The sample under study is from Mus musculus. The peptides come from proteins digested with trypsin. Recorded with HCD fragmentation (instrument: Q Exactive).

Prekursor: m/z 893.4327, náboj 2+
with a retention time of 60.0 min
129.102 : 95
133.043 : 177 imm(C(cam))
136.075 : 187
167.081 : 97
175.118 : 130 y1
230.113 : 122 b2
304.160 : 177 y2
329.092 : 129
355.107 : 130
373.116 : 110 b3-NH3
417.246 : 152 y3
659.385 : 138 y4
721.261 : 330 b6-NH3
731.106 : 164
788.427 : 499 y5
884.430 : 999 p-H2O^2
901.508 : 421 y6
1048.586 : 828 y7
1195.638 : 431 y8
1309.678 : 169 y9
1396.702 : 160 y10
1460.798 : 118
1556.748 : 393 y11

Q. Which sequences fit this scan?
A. QTC[+57.0215]SNFFIEK[+114.0429]IER
Posterior probability: 99%
Other candidates: nothing close

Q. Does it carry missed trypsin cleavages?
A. The peptide contains none.